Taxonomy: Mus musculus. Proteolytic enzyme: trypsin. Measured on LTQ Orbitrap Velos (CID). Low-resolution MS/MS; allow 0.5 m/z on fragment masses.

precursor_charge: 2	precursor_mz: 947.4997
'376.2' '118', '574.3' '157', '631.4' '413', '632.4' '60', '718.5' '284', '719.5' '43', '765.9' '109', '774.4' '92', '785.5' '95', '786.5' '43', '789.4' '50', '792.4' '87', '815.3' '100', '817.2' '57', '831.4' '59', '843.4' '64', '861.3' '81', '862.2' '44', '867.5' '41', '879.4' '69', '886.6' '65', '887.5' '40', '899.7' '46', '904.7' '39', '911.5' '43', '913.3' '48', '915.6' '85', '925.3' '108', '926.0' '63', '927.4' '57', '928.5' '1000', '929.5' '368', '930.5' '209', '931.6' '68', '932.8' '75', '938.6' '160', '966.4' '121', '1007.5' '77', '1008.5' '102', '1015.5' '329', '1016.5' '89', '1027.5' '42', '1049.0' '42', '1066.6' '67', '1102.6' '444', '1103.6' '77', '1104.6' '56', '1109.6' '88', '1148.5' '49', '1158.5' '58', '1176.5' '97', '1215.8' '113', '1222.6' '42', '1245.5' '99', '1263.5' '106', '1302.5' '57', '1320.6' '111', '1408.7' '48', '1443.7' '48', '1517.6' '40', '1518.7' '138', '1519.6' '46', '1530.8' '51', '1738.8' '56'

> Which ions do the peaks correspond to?
y7 at 928.5, y9 at 1102.6, y4 at 631.4, y7 iso1 at 929.5, y8 at 1015.5, y5 at 718.5, prec-H2O 2+ at 938.6, y3 at 574.3, b14 at 1518.7, b8 at 966.4, y1 at 376.2, y10 at 1215.8, b12 at 1320.6, y12 2+ at 765.9, b11 at 1263.5, y13 2+ at 815.3, b11-H2O at 1245.5, b10 at 1176.5, b6-H2O at 774.4, y8 iso1 at 1016.5, b6 at 792.4, b7-H2O at 861.3, y9 iso1 at 1103.6, b7 at 879.4, y4 iso1 at 632.4, y6 at 831.4, b10-H2O at 1158.5, b12-H2O at 1302.5, y12 at 1530.8, a10 at 1148.5, y11 at 1443.7, b14 iso1 at 1519.6, b7-H2O iso1 at 862.2, y5 iso1 at 719.5, y7-NH3 at 911.5

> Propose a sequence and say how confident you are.
TYVSC[+125.0477]LSSPLSGPTK[+229.1629]
Certainty: 99%
Next best: none

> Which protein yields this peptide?
A-kinase anchor protein 1, mitochondrial (Akap1, O08715), residues 388 to 402.